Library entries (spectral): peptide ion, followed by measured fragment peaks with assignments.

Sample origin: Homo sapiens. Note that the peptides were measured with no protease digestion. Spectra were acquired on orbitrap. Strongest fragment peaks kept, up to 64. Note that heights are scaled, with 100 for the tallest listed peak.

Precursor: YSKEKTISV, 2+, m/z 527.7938
74.060/13 (T immonium)
84.045/6 (E-H2O immonium)
84.082/22 (K-NH3 immonium)
86.097/29 (L/I immonium)
87.056/5
99.056/17
101.072/2
110.072/16
117.066/3
118.087/17 (y1)
119.050/2
129.103/44
136.076/100 (Y immonium)
145.061/5
159.113/16
165.055/5
167.081/2
178.087/5
180.066/5
182.081/7
187.108/8 (y2-H2O)
187.145/5 (internal TI-CO)
201.125/3 (internal IS)
205.118/53 (y2)
210.089/3
214.053/2
215.139/4 (internal TI)
218.255/3
223.109/22 (a2)
228.098/6
240.135/5
249.093/4
251.102/11 (b2)
267.110/6
296.125/4
304.368/2
366.178/2
402.741/4 (y7++)
431.261/11
433.183/13
454.258/2
499.299/35
508.240/8 (b4)
510.267/2
547.345/3 (y5)
562.222/2
600.368/4
636.345/3 (b5)
661.290/9
669.400/2
676.391/11 (y6)
687.401/12
701.365/4
729.297/2
737.375/5 (b6)
774.451/8
775.438/2
804.486/16 (y7)
808.328/4
822.478/4 (a7)
832.459/2 (b7-H2O)
850.461/9 (b7)
891.511/12 (y8)
1053.586/57
Confidence in the match: 99%

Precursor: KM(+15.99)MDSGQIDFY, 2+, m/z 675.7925
101.070/5 (Q immonium)
102.056/2
106.050/2
110.072/6
119.050/2
120.081/100 (F immonium)
129.066/3
129.103/33
130.087/2
136.076/24 (Y immonium)
147.114/2
165.055/13
175.088/1
182.082/25 (y1)
186.088/3 (internal GQ)
197.129/2
199.181/3
201.125/2 (internal ID-CO)
205.102/3
212.140/3 (b2-CH4SO)
215.140/2
229.119/10 (internal ID)
235.108/27 (internal DF-CO)
263.104/10 (internal DF)
273.122/2 (internal SGQ)
276.139/2 (b2)
309.182/2
324.630/1 (b6-H2O++)
329.150/25 (y2)
342.147/2
369.263/3
388.149/2 (internal DSGQ)
407.180/3 (b3)
431.695/3
434.744/4
458.208/3 (b4-CH4SO)
519.192/2
522.209/6 (b4)
537.299/1
563.259/7
594.815/3
602.250/1
609.237/6 (b5)
618.828/13
666.259/9 (b6)
683.284/7
713.301/3
730.319/12 (b7-CH4SO)
747.296/2
776.314/4 (b7-H2O)
777.285/4 (b7-NH3)
794.318/52 (b7)
815.415/2
843.404/9 (b8-CH4SO)
879.410/1 (a8)
907.397/10 (b8)
941.409/2
958.433/34 (b9-CH4SO)
1004.418/1 (b9-H2O)
1005.409/1 (b9-NH3)
1022.434/48 (b9)
1105.511/3
1120.550/1
1169.506/4 (b10)
Confidence in the match: 85%
Could also be: KMM(+15.99)DSGQIDFY, 10%

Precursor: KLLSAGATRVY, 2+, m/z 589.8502
84.045/9
84.081/83 (K-NH3 immonium)
86.097/33 (L/I immonium)
87.056/3
88.040/4
91.055/4
101.108/10 (a1)
102.055/4
104.053/2
110.072/43
112.087/2 (R-NH3 immonium)
119.050/6
120.081/6
129.066/2 (internal AG)
129.103/100
136.076/84 (Y immonium)
138.066/2
165.055/17
171.113/2
173.129/3 (internal LS-CO)
180.066/3
182.082/31 (y1)
192.103/8
197.129/2
197.165/20
199.181/4 (internal LL-CO)
201.123/7 (internal LS)
216.098/2 (internal SAG)
217.083/3
218.117/2
223.156/13
224.180/4
225.160/4 (b2-NH3)
227.176/2 (internal LL)
237.123/5
242.187/11 (b2)
251.151/12
297.109/3
327.275/3 (a3)
337.261/7 (b3-H2O)
355.272/8 (b3)
369.261/6
475.244/6
513.342/4 (b5)
538.299/3 (y4)
582.304/3
609.334/3 (y5)
620.159/4
666.359/30 (y6)
677.412/3
737.398/23 (y7)
798.251/4
824.427/75 (y8)
898.545/3 (b9)
913.281/6
914.270/2
926.402/5
927.408/18
937.512/95 (y9)
1014.319/6
1040.496/15
1050.600/36 (y10)
1130.508/3
1148.519/7
Confidence in the match: 99%

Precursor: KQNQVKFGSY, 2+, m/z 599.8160
84.044/6 (Q-NH3 immonium)
84.082/100 (K-NH3 immonium)
86.097/6
101.072/9 (Q immonium)
101.108/8 (a1)
110.072/5
112.076/2
120.081/16 (F immonium)
129.102/90
136.076/16 (Y immonium)
145.061/4
146.117/2
165.055/5
182.082/28 (y1)
205.097/10
222.124/5
226.082/2
228.171/3
239.151/11 (b2-H2O)
240.134/14 (b2-NH3)
243.109/16
251.103/4 (y2-H2O)
257.161/6 (b2)
269.114/16 (y2)
292.130/7 (internal FGS)
304.367/5
308.125/4 (y3-H2O)
309.158/2
326.137/5 (y3)
342.179/11 (y6-NH3++)
354.141/6
371.211/2
402.215/2
420.227/5 (internal KFGS)
453.211/2
465.204/2
473.201/5 (y4)
482.237/3 (b4-NH3)
499.261/2 (b4)
518.276/2
553.311/2
564.282/2
570.335/3
581.304/13 (b5-NH3)
583.292/2 (y5-H2O)
591.304/3 (prec-NH3++)
615.358/2
617.340/6
674.367/2
700.366/11 (y6)
709.380/2
726.428/6 (b6)
727.410/3
728.374/6
746.401/2
761.391/2
811.401/3 (y7-NH3)
855.492/3 (b7-H2O)
925.446/2 (y8-NH3)
942.467/14 (y8)
1052.511/4 (y9-H2O)
1053.502/6 (y9-NH3)
1070.529/4 (y9)
1198.616/30
Confidence in the match: 99%